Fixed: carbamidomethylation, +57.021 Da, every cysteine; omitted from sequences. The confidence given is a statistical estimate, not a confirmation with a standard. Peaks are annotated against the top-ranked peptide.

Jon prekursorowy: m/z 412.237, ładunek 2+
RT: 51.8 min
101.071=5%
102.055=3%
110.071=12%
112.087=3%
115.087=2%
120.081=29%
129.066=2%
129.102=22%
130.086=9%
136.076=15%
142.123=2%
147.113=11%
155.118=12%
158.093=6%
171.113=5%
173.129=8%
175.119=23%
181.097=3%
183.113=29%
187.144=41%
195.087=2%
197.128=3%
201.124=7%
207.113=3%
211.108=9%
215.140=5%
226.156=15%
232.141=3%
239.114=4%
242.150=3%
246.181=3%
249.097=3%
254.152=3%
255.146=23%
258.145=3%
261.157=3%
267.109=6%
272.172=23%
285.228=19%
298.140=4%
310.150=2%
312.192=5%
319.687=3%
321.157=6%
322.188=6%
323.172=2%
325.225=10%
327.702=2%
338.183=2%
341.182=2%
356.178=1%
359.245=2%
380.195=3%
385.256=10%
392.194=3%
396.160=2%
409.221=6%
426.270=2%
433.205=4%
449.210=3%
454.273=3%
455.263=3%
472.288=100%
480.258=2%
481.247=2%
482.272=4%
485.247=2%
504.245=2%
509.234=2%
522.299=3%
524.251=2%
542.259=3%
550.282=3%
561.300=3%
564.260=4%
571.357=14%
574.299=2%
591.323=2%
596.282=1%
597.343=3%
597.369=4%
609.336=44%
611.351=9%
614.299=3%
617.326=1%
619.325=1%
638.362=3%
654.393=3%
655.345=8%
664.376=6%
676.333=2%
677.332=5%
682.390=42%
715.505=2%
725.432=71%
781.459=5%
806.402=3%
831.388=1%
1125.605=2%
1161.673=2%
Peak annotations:
175.119: y1 +R
338.183: y2 +Y
409.221: y3 +A
522.299: y4 +I
609.336: y5 +S
215.140: b2 +TI
158.093: y1-17
321.157: y2-17
392.194: y3-17
591.323: y5-18
197.128: b2-18
187.144: a2
112.087: imm. R-17
136.076: imm. Y
What it could be: {"TISIAYR": 0.99}
PTMs: none
Chemical formula: C37H62N10O11
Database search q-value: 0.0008
Measured neutral mass: 822.459 Da

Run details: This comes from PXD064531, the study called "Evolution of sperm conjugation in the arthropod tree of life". Conditions of this sample: organism: Cuerna striata; material: spermatostyles (pooled from several males); extract: SDS-PAGE gel slice, in-gel tryptic digest; fraction: gel slice 2. Enzymatic digestion was performed using trypsin. Note that the instrument was Orbitrap Fusion Lumos.